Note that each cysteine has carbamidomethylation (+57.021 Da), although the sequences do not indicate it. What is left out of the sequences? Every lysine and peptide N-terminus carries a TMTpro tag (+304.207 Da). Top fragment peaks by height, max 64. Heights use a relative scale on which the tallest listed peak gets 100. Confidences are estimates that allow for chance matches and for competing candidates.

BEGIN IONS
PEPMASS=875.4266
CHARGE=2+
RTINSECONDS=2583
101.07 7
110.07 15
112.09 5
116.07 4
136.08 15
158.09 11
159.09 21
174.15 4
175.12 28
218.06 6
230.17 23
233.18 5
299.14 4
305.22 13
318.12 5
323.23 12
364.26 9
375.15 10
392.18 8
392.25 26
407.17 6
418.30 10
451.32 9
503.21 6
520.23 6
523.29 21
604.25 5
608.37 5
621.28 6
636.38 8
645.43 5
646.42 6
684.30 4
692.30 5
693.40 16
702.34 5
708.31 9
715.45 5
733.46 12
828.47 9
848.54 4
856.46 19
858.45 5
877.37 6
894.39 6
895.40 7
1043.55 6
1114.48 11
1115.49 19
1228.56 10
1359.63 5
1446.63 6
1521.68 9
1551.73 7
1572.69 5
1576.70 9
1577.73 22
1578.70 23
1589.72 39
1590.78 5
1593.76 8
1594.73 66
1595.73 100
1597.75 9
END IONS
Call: SMLGYWSTQGCR [99%]
Modifications: only the fixed ones; Formula: C69[13C]7H117N19[15N]2O22S2; Monoisotopic mass: 1748.8299 Da; Share of listed intensity explained: 36%; Bond coverage: 9 of 11; Source protein: Adhesion G protein-coupled receptor L1 (Adgrl1, Q80TR1); Neutral mass: 1748.839 Da; Residues whose order the peaks leave open: Q9-C11
Fragment matches:
101.07 imm Q
112.09 imm R-NH3
136.08 imm Y
158.09 y(1)-NH3
159.09 imm W
175.12 y(1)
305.22 whole tag
318.12 y(2)-NH3
364.26 a(1)
375.15 y(3)-NH3
392.25 b(1)
407.17 int GYW
503.21 y(4)-NH3
520.23 y(4)
523.29 b(2)
604.25 y(5)-NH3
608.37 a(3)
621.28 y(5)
636.38 b(3)
693.40 b(4)
708.31 y(6)
828.47 a(5)
856.46 b(5)
877.37 y(7)-NH3
894.39 y(7)
1114.48 y(9)

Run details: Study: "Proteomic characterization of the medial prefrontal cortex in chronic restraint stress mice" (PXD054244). The sample was taken from Mus musculus. Enzyme: trypsin. Spectrometer: Orbitrap Fusion Lumos.